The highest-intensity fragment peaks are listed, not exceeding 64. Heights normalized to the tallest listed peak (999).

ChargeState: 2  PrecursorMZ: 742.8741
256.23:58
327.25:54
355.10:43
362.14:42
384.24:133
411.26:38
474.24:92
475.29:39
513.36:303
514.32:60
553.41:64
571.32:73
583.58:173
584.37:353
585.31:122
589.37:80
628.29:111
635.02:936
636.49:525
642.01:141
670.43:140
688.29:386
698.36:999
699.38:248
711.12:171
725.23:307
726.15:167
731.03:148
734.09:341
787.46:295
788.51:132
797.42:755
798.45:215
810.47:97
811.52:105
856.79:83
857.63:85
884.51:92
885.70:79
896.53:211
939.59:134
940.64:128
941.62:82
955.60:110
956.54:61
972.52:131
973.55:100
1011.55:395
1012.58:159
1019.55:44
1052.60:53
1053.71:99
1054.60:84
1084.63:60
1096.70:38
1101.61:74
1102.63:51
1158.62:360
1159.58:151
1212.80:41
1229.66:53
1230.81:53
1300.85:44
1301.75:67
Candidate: GGVIM[Oxidation]DVVNAEQAR[Label:13C(6)15N(4)], 99%
Mass error: +0.5 ppm; Intensity explained: 66%; Backbone bonds with an ion: 11 of 13; Protein: Pyridoxal 5'-phosphate synthase subunit PdxS (pdxS, A6QEH1); Residues: 20-33; Protein's organism: Staphylococcus aureus; Stretches of unproven order: G1-V3
Peak annotations: y_2+ (256.23); b_4+ (327.25); y_3+ (384.24); b_5+ (474.24); b_5+ iso1 (475.29); y_4+ (513.36); y_4+ iso1 (514.32); b_6-H2O+ (571.32); y_5+ (584.37); y_5+ iso1 (585.31); b_6+ (589.37); y_11++ (636.49); b_7-H2O+ (670.43); b_7+ (688.29); y_6+ (698.36); y_6+ iso1 (699.38); precursor-H2O++ (734.09); b_8+ (787.46); b_8+ iso1 (788.51); y_7+ (797.42); y_7+ iso1 (798.45); b_9-NH3+ (884.51); y_8+ (896.53); b_10+ (972.52); b_10+ iso1 (973.55); y_9+ (1011.55); y_9+ iso1 (1012.58); b_11-NH3+ (1084.63); b_11+ (1101.61); b_11+ iso1 (1102.63); y_10+ (1158.62); y_10+ iso1 (1159.58); b_12+ (1229.66); b_13+ (1300.85)

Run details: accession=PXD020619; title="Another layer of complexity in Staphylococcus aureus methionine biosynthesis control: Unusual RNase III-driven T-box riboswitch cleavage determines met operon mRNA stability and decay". The origin of the sample is Staphylococcus aureus subsp. aureus str. Newman. Sample conditions: strain: Newman; material: cells; medium: chemically defined medium without methionine; treatment: methionine addition after methionine deprivation; dose: 10 mM methionine. Cleaved with trypsin. Low-resolution MS/MS; allow 0.5 m/z on fragment masses.